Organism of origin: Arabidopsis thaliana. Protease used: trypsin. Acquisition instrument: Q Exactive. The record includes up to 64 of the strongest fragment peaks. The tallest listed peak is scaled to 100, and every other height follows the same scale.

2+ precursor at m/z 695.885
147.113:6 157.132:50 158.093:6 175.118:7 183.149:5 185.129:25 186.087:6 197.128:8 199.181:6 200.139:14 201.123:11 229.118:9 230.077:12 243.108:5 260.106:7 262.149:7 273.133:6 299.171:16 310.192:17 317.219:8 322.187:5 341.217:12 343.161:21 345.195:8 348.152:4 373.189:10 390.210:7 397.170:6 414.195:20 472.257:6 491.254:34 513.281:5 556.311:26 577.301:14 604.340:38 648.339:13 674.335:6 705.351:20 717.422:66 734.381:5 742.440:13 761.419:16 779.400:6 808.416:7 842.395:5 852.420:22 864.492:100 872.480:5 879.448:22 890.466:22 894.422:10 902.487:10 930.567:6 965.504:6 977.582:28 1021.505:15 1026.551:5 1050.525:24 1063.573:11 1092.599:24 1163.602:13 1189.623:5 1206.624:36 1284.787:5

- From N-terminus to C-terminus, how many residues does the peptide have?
  Residue count: 12.

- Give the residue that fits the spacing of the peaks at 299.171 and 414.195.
  The distance between the peaks is 115.024, which fits the residue mass of aspartate (D), 115.027.

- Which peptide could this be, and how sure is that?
  ALNDLFLLTQSR (0.99)

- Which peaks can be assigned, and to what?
  a2 157.132
y1-NH3 158.093
y1 175.118
b2 185.129
int(DL-CO) 201.123
int(DL) 229.118
int(ND) 230.077
y2 262.149
b3 299.171
int(LND) 343.161
y3-NH3 373.189
y3 390.210
b4-NH3 397.170
b4 414.195
y4 491.254
y5 604.340
y6 717.422
y7 864.492
y8 977.582
y9 1092.599
y10-NH3 1189.623
y10 1206.624